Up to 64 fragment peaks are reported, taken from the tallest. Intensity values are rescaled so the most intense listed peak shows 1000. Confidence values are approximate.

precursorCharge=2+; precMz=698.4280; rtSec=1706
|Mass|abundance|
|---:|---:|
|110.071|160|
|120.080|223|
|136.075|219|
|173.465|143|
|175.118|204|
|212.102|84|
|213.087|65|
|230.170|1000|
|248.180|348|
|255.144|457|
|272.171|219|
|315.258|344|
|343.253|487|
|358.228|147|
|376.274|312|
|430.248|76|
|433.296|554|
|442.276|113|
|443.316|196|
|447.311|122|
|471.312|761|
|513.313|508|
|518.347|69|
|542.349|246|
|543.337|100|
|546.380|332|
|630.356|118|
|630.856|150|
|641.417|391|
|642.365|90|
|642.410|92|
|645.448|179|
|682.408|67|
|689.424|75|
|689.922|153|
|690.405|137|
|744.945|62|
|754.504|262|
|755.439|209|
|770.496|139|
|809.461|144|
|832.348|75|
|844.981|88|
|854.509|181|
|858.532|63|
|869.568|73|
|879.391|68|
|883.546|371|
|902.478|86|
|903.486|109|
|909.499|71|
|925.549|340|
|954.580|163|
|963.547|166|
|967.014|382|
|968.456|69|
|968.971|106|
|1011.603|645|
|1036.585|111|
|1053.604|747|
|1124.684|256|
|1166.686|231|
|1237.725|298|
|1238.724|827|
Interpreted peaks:
175.118: y1
230.170: cleaved tag
255.144: y2-NH3
272.171: y2
315.258: a1
343.253: b1
442.276: y4
443.316: a2
471.312: b2
513.313: y5
542.349: b3
641.417: b4
689.424: precursor-H2O++
689.922: precursor-NH3++
754.504: b5
755.439: y7
854.509: y8
883.546: b6
925.549: y9
954.580: b7
1011.603: b8
1036.585: y10-NH3
1053.604: y10
1124.684: b9
Best hit: [+229.1629]-IQAVIEAGIPR (very high)
PTMs: a TMT 6/10/11-plex tag on the N-terminus; Molecular formula: C60[13C]4H111N16[15N]O17; Calculated mass: 1394.8448 Da; Precursor error: -2.4 ppm; Explained intensity: 55%; Source protein: Importin subunit alpha (CTHT_0052900, G0SDT2); Residues: 286-296; Species: Chaetomium thermophilum; Order not shown by the fragments: none

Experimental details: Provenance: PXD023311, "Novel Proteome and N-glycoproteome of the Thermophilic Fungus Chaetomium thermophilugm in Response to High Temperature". Taxonomy: Thermochaetoides thermophila. Sample conditions: strain: CGMCC 3.17990; material: mycelium; medium: CCM medium; time: 3 days growth; temperature: 30, 50 and 55 °C mixed in one TMT set; fraction: 3. Proteolysis: trypsin. Note that the data were acquired on Q Exactive Plus with HCD fragmentation.